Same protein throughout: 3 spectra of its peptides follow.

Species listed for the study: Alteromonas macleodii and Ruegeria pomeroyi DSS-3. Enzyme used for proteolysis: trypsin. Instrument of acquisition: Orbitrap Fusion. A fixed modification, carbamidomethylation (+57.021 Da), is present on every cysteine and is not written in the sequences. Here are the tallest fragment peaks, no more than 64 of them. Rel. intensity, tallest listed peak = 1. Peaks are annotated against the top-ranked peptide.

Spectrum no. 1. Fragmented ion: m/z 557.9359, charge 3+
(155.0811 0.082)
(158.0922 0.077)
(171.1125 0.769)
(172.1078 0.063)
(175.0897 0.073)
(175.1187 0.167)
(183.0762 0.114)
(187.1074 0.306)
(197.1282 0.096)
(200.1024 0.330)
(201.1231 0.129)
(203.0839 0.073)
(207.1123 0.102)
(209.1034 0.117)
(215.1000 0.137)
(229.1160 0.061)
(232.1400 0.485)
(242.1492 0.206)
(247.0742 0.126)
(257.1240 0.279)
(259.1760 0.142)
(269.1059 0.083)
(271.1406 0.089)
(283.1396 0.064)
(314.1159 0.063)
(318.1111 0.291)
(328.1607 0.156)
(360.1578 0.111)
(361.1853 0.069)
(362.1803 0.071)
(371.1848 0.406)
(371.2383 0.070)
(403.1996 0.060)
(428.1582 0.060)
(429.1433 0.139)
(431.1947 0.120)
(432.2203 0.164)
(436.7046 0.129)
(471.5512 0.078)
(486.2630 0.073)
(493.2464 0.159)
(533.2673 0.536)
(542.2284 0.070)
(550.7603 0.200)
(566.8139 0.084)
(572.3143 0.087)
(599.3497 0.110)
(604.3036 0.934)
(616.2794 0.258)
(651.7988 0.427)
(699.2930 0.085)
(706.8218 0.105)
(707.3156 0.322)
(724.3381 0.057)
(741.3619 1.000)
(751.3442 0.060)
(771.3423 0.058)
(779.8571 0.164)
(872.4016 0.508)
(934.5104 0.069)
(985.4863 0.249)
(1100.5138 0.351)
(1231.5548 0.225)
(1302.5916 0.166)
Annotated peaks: {"741.3619": "y7", "604.3036": "y6", "171.1125": "b2", "533.2673": "y5", "872.4016": "y8", "232.1400": "y2", "651.7988": "y12²⁺", "371.1848": "y7²⁺", "1100.5138": "y10", "200.1024": "internal-AQ", "707.3156": "y13-NH3²⁺", "318.1111": "internal-AMD", "257.1240": "internal-GAQ", "616.2794": "y11²⁺", "985.4863": "y9", "1231.5548": "y11", "242.1492": "b3", "550.7603": "y10²⁺", "175.1187": "y1", "1302.5916": "y12", "432.2203": "y4", "779.8571": "y15²⁺", "493.2464": "y9²⁺", "328.1607": "internal-GAQA", "201.1231": "internal-DL-CO", "436.7046": "y8²⁺", "247.0742": "internal-MD", "431.1947": "internal-AMDL", "209.1034": "internal-HA", "360.1578": "internal-MDL", "706.8218": "y13-H2O²⁺", "271.1406": "internal-AQA", "269.1059": "internal-MH", "158.0922": "y1-NH3", "175.0897": "internal-AM-CO", "203.0839": "internal-AM", "362.1803": "y7-H2O²⁺", "361.1853": "y3", "172.1078": "internal-AQ-CO", "229.1160": "internal-DL", "751.3442": "y14²⁺", "771.3423": "y15-NH3²⁺", "724.3381": "y7-NH3"}
Top candidate: LGAQAMDLMHATAEGR - 99%

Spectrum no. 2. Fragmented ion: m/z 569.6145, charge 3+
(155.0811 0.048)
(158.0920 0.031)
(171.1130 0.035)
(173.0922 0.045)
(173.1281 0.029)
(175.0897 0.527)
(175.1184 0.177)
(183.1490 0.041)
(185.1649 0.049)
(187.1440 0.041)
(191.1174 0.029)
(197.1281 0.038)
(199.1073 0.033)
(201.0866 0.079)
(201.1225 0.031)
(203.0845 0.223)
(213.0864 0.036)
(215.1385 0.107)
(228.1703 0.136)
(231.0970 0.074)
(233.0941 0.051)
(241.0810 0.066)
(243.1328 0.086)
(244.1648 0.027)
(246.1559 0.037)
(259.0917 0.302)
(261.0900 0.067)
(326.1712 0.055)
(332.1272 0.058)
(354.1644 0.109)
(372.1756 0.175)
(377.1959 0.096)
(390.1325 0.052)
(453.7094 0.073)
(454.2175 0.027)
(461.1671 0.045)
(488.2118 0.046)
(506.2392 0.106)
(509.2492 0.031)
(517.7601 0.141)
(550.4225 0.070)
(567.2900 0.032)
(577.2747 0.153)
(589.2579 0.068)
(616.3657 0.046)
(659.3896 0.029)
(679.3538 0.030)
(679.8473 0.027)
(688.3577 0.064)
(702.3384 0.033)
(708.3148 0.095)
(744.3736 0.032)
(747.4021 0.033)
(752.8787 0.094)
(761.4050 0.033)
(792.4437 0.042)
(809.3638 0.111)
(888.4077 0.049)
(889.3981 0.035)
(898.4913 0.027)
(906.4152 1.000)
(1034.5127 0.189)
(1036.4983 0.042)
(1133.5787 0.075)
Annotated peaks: {"906.4152": "y8", "175.0897": "a2", "259.0917": "internal-EE", "203.0845": "b2", "1034.5127": "y9", "175.1184": "y1", "372.1756": "internal-EEI", "577.2747": "y5", "517.7601": "y9²⁺", "228.1703": "internal-VK", "809.3638": "y7", "354.1644": "internal-EEI-H2O", "215.1385": "internal-EI-CO", "506.2392": "y4", "377.1959": "y3", "708.3148": "y6", "752.8787": "y13²⁺", "243.1328": "internal-EI", "201.0866": "internal-AE", "1133.5787": "y10", "231.0970": "internal-EE-CO", "453.7094": "y8²⁺", "261.0900": "internal-ME", "241.0810": "internal-EE-H2O", "688.3577": "y12²⁺", "332.1272": "b3", "390.1325": "internal-MEE", "233.0941": "internal-TM", "888.4077": "y8-H2O", "173.0922": "internal-AE-CO", "461.1671": "b4", "246.1559": "y2", "171.1130": "internal-PT-CO", "199.1073": "internal-PT", "567.2900": "y10²⁺", "509.2492": "y9-NH3²⁺", "158.0920": "y1-NH3", "679.3538": "y12-H2O²⁺", "679.8473": "y12-NH3²⁺"}
Top candidate: AMEEIVKPTMAEMAR - 99%

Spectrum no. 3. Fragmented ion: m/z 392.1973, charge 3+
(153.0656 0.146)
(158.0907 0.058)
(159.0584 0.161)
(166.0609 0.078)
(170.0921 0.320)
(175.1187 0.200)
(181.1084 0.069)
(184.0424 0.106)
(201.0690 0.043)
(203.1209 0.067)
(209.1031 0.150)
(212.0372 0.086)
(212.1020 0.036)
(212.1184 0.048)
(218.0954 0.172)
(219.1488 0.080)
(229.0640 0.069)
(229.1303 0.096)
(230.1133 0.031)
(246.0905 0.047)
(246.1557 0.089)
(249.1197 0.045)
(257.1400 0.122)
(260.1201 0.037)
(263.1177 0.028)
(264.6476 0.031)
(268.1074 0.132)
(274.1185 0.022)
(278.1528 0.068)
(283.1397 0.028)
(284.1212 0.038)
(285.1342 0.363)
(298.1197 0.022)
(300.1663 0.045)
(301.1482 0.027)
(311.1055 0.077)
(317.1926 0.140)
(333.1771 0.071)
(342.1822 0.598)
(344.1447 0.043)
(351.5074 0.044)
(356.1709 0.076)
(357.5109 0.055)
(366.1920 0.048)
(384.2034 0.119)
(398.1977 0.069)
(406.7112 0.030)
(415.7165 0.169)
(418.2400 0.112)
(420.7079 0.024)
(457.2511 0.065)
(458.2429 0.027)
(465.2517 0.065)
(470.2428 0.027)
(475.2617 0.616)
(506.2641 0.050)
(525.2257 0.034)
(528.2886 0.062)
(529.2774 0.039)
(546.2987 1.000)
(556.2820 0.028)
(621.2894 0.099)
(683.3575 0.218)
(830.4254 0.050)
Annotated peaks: {"546.2987": "y6", "475.2617": "y5", "342.1822": "y7²⁺", "285.1342": "internal-FH", "683.3575": "y7", "175.1187": "y1", "218.0954": "a2", "415.7165": "y8²⁺", "209.1031": "internal-HA", "317.1926": "y3", "257.1400": "internal-FH-CO", "384.2034": "internal-VFH", "418.2400": "y4", "229.1303": "y2-NH3", "246.1557": "y2", "356.1709": "internal-FHA", "333.1771": "y7-H2O²⁺", "181.1084": "internal-HA-CO", "229.0640": "b2-NH3", "457.2511": "y5-H2O", "465.2517": "y9²⁺", "528.2886": "y6-H2O", "158.0907": "y1-NH3", "830.4254": "y8", "246.0905": "b2", "300.1663": "y3-NH3", "529.2774": "y6-NH3", "212.1020": "internal-AGT-H2O", "264.6476": "y6-H2O²⁺", "230.1133": "internal-AGT", "406.7112": "y8-H2O²⁺", "301.1482": "internal-AGTA"}
Top candidate: NMVFHAGTAAR - 99%

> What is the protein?
Phosphoribosylamine--glycine ligase (purD, Q5LTR8, Ruegeria pomeroyi).

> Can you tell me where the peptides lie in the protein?
AMEEIVKPTMAEMAR (244-258), LGAQAMDLMHATAEGR (299-314), NMVFHAGTAAR (359-369).

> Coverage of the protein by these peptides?
The peptides cover 42 of the 420 residues, i.e. 10%.